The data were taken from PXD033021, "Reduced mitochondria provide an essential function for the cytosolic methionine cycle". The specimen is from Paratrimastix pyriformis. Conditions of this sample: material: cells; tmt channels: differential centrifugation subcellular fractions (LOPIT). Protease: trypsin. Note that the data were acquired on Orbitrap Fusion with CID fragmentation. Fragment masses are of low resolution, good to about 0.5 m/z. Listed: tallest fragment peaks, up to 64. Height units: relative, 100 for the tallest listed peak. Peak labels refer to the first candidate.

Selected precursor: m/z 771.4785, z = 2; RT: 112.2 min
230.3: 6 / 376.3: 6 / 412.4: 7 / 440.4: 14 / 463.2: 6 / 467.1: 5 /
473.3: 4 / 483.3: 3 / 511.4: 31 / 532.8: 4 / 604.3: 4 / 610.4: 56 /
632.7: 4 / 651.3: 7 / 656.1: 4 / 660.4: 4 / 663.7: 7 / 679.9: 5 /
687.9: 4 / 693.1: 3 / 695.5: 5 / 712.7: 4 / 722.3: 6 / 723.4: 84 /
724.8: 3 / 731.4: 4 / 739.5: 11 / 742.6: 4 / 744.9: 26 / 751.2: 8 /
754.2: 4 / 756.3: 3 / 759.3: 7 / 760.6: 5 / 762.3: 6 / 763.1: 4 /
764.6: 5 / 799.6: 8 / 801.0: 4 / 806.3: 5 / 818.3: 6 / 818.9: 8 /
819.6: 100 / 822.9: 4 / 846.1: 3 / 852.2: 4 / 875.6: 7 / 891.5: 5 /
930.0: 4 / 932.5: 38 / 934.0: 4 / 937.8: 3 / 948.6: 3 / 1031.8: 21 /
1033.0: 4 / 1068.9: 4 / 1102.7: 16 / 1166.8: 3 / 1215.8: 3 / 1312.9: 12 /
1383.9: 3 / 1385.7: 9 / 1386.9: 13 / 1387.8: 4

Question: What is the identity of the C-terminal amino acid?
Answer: K (lysine).

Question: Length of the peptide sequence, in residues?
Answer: Length: 11 residues.

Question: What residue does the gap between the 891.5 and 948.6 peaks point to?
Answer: Peak-to-peak difference 57.1; matches glycine (G), residue mass 57.0.

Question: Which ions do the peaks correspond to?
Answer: y1 at 376.3; y2 at 463.2; y4 at 651.3; y5 at 722.3; y6 at 819.6; y7 at 932.5; y8 at 1031.8; y9 at 1102.7; y10 at 1215.8; b2 at 440.4; b3 at 511.4; b4 at 610.4; b5 at 723.4; b7 at 891.5; b8 at 948.6; b10 at 1166.8; a2 at 412.4; a3 at 483.3; a5 at 695.5

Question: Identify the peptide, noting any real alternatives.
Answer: (tmt)-PIAVLPAGMSK(tmt) (confidence 0.99)

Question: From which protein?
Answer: Trehalase (PAPYR_6111, A0ABQ8UFV5), residues 728 to 738.

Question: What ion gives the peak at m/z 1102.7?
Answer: The peak at m/z 1102.7 is the ion y9, which here means the last 9 residues (AVLPAGMSK), charge 1+.

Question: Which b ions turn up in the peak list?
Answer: b2, b3, b4, b5, b7, b8 and b10.